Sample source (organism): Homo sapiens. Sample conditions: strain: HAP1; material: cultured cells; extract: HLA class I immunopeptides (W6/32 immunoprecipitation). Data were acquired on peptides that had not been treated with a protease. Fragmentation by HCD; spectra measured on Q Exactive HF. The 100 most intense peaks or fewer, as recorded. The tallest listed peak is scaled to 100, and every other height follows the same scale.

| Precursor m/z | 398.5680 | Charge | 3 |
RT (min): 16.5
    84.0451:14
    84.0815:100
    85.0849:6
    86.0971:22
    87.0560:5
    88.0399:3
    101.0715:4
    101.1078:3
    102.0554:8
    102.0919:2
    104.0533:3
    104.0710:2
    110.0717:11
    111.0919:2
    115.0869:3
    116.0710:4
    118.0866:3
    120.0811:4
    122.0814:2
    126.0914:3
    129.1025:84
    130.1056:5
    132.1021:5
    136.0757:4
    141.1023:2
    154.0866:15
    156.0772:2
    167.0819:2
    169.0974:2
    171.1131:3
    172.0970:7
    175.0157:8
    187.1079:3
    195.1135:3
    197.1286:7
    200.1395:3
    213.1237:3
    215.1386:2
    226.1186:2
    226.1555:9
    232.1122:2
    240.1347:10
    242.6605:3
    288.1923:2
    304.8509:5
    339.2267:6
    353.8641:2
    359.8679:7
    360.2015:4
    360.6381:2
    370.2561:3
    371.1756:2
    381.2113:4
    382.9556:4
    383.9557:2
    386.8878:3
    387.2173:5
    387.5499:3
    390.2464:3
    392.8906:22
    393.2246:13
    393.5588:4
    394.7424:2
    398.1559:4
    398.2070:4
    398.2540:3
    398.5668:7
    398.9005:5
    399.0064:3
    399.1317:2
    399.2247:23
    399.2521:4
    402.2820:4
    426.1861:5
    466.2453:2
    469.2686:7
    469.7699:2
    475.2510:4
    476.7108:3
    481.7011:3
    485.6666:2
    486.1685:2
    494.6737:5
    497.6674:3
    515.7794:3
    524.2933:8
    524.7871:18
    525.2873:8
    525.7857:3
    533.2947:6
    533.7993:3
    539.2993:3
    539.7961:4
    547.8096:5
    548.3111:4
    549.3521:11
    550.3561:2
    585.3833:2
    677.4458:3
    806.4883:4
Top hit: KQMEKFRKV (firm)
PTMs: none
Elemental formula: C53H92N16O13S
Precursor mass error: +6.0 ppm
Share of listed intensity explained: 44%
Bond coverage: 7 of 8
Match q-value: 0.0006
Order taken from the database: R7-K8
Assignments: imm(E-H2O) (84.0451) | imm(K-NH3) (84.0815) | imm(K-NH3) isotope (85.0849) | imm(Q) (101.0715) | a1 (101.1078) | imm(E) (102.0554) | imm(M) (104.0533) | y1 (118.0866) | b2-H2O++ (120.0811) | b2-NH3 (240.1347) | y5++ (339.2267) | b3-NH3 (371.1756) | p-NH3+++ (392.8906) | p-NH3+++ isotope (393.2246) | p-NH3+++ 2nd isotope (393.5588) | y6-H2O++ (394.7424) | p+++ (398.5668) | p+++ isotope (398.9005) | y3 (402.2820) | b7-NH3++ (466.2453) | y7++ (469.2686) | y7++ isotope (469.7699) | y8-H2O++ (524.2933) | y8-NH3++ (524.7871) | y8-NH3++ isotope (525.2873) | y8-NH3++ 2nd isotope (525.7857) | y8++ (533.2947) | y8++ isotope (533.7993) | y4 (549.3521) | y4 isotope (550.3561) | y5 (677.4458) | y6 (806.4883)